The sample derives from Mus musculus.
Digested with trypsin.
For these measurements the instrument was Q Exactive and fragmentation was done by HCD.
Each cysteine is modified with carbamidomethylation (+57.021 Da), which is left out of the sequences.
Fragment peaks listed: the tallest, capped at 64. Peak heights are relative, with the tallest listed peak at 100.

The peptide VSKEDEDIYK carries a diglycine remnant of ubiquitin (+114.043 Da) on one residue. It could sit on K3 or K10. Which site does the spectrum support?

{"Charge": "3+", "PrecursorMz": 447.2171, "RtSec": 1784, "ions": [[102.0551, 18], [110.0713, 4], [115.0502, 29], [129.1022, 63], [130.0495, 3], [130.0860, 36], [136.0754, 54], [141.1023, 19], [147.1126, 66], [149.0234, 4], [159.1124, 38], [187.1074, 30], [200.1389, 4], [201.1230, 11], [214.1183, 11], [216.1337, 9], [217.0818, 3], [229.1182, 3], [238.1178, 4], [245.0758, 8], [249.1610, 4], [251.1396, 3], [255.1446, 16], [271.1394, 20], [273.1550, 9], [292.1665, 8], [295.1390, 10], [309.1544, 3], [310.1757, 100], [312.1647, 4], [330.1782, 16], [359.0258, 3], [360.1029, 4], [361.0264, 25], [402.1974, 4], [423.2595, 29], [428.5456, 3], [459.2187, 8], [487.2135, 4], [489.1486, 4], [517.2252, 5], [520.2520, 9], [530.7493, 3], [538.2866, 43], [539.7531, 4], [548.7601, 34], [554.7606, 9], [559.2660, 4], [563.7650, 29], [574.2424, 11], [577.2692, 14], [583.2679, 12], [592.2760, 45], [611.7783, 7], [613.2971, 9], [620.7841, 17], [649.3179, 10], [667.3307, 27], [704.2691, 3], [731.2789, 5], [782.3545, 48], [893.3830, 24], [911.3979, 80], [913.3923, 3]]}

Checked against y1 at 147.1126, y2 at 310.1757 and y7 at 911.3979: K3 fits, no fit for K10. K3 bears the modification, and the peptide is VSK[GG]EDEDIYK.

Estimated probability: 0.99
What each peak is:
102.06,immonium E
129.10,y1-H2O
130.09,y1-NH3
136.08,immonium Y
147.11,y1
159.11,a2
187.11,b2
201.12,int. DI-CO
217.08,int. ED-CO
229.12,int. DI
245.08,int. ED
292.17,y2-H2O
310.18,y2
312.16,int. SK[GG]-H2O
330.18,int. SK[GG]
360.10,int. DED
423.26,y3
459.22,int. SK[GG]E
487.21,int. K[GG]ED
489.15,int. EDED
538.29,y4
574.24,int. SK[GG]ED
577.27,y8 2+
611.78,y9-H2O 2+
620.78,y9 2+
649.32,y5-H2O
667.33,y5
782.35,y6
893.38,y7-H2O
911.40,y7